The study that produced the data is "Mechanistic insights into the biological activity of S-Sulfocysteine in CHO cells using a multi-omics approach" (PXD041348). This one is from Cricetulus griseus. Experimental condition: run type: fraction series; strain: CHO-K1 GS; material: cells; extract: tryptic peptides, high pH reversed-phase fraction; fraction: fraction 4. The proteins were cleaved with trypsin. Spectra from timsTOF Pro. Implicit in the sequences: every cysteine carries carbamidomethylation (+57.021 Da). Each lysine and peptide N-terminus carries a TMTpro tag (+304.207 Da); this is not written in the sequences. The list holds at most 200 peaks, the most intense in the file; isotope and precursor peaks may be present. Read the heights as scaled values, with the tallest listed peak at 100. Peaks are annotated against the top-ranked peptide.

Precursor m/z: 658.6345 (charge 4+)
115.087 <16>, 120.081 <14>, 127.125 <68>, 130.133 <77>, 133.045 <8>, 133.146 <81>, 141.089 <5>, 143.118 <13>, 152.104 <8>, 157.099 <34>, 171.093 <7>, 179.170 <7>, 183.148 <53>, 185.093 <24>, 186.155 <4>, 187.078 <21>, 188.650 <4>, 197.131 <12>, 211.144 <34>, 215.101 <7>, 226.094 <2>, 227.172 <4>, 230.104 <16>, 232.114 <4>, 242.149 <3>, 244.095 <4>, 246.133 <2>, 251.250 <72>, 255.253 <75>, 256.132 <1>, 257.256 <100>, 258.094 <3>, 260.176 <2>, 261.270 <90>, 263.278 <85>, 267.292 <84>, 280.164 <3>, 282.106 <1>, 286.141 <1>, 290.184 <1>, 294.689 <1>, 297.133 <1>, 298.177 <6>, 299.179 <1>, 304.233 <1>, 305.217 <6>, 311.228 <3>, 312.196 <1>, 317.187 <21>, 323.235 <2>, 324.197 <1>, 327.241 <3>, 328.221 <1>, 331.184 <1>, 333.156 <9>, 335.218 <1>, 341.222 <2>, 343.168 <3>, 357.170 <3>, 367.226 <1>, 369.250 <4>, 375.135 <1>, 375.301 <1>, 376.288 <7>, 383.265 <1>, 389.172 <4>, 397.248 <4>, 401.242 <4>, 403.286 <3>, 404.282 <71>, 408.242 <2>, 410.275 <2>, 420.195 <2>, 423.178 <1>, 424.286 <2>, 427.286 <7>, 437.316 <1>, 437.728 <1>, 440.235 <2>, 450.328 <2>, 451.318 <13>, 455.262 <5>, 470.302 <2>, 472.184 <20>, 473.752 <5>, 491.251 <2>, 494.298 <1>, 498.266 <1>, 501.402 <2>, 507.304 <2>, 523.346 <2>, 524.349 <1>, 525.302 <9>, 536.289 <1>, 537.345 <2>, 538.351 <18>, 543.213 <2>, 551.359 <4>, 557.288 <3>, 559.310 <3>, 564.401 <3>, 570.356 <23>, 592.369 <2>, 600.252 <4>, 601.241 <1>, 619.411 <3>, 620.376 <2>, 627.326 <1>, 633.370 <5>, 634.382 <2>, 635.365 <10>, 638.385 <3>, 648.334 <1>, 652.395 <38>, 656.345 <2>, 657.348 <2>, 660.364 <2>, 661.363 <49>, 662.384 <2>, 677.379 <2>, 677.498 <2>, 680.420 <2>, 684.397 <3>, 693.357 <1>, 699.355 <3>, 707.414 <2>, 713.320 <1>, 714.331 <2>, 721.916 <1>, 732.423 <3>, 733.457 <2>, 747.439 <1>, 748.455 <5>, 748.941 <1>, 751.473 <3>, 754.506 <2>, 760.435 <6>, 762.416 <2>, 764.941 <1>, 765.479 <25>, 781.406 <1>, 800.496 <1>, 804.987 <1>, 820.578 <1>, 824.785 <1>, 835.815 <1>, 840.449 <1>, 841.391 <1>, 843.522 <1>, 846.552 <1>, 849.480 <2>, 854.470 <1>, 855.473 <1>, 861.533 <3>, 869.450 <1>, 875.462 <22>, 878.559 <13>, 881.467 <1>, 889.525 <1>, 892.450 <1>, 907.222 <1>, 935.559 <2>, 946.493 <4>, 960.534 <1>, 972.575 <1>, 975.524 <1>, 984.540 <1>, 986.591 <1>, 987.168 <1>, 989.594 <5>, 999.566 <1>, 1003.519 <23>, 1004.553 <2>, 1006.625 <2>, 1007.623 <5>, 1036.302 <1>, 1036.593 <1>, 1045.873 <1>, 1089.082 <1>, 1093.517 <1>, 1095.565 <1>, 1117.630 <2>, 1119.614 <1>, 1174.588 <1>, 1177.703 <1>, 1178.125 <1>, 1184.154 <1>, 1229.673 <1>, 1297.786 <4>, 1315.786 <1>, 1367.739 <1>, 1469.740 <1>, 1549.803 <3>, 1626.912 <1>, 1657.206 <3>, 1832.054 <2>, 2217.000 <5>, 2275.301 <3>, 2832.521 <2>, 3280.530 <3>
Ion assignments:
451.318  y1 +K
538.351  y2 +S
652.395  y3 +N
765.479  y4 +L
878.559  y5 +L
1006.625  y6 +Q
843.522  y13++
404.282  b1 +V
661.363  b3 +PC
760.435  b4 +V
875.462  b5 +D
946.493  b6 +A
1003.519  b7 +G
1229.673  b9 +LI
634.382  y3-H2O
635.365  y3-NH3
748.455  y4-NH3
861.533  y5-NH3
989.594  y6-NH3
376.288  a1
633.370  a3
975.524  a7
242.149  int AGL
280.164  int ISP-H2O
286.141  int VDA
298.177  int ISP
375.135  int CVD
472.184  int PCVD
127.125  tag reporter
130.133  tag reporter
133.146  tag reporter
299.179  int ISP M+1
Best hit: VPCVDAGLISPLVQLLNSK
Match probability: 0.90
Modified residues: only the fixed ones; Chemical formula: C106[13C]14H205N25[15N]4O33S; Calculated mass: 2630.5326 Da; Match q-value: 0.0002; Species: Cricetulus griseus